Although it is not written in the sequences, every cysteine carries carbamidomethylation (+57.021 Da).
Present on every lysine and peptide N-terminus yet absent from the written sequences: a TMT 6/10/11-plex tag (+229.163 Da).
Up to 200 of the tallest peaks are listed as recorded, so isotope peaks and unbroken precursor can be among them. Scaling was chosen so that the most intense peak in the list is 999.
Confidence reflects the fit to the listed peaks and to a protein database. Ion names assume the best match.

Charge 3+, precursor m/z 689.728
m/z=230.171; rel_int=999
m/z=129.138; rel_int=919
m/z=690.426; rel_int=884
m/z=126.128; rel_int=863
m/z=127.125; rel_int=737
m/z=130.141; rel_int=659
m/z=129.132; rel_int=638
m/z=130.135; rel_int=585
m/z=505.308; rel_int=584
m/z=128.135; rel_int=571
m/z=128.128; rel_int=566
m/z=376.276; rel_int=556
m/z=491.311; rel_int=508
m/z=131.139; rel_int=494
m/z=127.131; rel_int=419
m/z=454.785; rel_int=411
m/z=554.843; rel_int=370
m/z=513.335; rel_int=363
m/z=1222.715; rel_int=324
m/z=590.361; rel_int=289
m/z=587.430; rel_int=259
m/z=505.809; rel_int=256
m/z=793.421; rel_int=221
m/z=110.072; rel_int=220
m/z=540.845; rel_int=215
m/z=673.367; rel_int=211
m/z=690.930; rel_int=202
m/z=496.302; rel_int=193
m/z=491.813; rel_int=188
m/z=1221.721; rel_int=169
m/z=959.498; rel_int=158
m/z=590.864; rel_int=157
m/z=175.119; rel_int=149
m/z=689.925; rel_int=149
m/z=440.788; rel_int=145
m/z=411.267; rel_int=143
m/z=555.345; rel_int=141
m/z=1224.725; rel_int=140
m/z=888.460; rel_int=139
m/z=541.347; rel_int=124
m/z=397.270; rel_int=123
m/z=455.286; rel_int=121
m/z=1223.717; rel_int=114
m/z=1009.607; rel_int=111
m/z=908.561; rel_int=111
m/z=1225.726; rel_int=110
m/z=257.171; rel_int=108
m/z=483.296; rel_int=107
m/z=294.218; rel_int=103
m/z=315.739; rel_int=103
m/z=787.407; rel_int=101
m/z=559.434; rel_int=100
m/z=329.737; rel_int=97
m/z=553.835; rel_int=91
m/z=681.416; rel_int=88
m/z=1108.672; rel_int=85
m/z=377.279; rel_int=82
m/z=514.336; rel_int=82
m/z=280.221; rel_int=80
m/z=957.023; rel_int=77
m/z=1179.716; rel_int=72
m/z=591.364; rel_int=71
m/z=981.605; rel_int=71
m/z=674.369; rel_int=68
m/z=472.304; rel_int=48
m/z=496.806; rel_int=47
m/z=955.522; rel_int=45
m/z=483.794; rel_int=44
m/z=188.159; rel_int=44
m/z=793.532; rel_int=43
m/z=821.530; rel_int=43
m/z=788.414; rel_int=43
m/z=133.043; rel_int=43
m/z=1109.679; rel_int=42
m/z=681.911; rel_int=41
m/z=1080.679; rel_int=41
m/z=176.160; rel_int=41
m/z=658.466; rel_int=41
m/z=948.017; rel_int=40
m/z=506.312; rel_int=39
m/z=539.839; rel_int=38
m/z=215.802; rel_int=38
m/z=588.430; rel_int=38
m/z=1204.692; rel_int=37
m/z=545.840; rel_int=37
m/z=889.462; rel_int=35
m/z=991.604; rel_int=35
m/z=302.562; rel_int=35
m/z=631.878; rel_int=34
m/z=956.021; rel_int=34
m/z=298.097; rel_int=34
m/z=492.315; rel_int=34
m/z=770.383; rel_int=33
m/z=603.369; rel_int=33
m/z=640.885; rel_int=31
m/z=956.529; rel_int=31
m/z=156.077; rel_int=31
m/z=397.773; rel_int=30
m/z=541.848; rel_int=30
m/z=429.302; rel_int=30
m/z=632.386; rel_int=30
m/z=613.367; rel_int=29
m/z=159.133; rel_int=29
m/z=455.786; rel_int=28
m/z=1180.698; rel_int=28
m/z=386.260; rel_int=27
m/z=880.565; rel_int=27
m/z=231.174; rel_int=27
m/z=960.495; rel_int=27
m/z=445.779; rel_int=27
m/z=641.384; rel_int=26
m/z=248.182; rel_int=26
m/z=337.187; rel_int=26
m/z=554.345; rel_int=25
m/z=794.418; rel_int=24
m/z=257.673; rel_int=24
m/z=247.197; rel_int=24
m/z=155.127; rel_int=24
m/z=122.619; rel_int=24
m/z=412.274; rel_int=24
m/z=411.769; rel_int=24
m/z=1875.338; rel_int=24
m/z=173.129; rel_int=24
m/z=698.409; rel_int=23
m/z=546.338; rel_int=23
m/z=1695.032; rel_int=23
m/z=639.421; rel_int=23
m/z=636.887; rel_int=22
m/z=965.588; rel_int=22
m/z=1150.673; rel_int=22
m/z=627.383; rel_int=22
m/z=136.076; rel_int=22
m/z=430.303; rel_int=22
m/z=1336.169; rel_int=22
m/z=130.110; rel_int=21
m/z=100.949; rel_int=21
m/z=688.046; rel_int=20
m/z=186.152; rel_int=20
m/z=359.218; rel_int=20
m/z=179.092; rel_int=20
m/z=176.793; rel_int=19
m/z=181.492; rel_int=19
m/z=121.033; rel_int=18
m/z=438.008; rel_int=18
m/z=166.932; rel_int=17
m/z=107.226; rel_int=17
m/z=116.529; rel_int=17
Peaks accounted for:
- 376.276: y1
- 513.335: y2
- 257.171: y2^2
- 673.367: y3
- 337.187: y3^2
- 787.407: y4
- 888.460: y5
- 959.498: y6
- 587.430: b1
- 294.218: b1^2
- 658.466: b2
- 329.737: b2^2
- 821.530: b3
- 411.267: b3^2
- 908.561: b4
- 454.785: b4^2
- 1009.607: b5
- 505.308: b5^2
- 1108.672: b6
- 554.843: b6^2
- 1179.716: b7
- 590.361: b7^2
- 640.885: b8^2
- 770.383: y4-17
- 445.779: b4-18^2
- 991.604: b5-18
- 545.840: b6-18^2
- 631.878: b8-18^2
- 559.434: a1
- 793.532: a3
- 880.565: a4
- 1080.679: a6
- 298.097: internal CH
- 110.072: Imm-H
- 133.043: Imm-C(cam)
- 136.076: Imm-Y
- 230.171: intact tag
- 126.128: reporter
- 127.125: reporter
- 127.131: reporter
- 128.128: reporter
- 128.135: reporter
- 129.132: reporter
- 129.138: reporter
- 130.135: reporter
- 130.141: reporter
- 131.139: reporter
- 231.174: intact tag iso1
- 257.673: y2^2 iso1
- 377.279: y1 iso1
- 411.769: b3^2 iso1
- 412.274: b3^2 iso2
- 455.286: b4^2 iso1
- 455.786: b4^2 iso2
- 505.809: b5^2 iso1
- 506.312: b5^2 iso2
- 514.336: y2 iso1
- 546.338: b6-18^2 iso1
- 555.345: b6^2 iso1
- 588.430: b1 iso1
- 590.864: b7^2 iso1
- 591.364: b7^2 iso2
- 641.384: b8^2 iso1
- 674.369: y3 iso1
- 788.414: y4 iso1
- 889.462: y5 iso1
- 960.495: y6 iso1
- 1109.679: b6 iso1
Assignment: KAYSTVATNCHK
Est. probability: 99%
PTMs: only the fixed ones | Explained intensity: 70% | Organism: Mus musculus | Order taken from the database: none

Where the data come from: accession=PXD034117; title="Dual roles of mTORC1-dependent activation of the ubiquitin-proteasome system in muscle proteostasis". Origin (species): Mus musculus. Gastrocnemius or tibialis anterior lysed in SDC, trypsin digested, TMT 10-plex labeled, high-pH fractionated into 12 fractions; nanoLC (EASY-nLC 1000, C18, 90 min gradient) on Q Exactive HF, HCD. The sample: material: skeletal muscle. The protease used was trypsin. Mass spectrometer used: Q Exactive HF.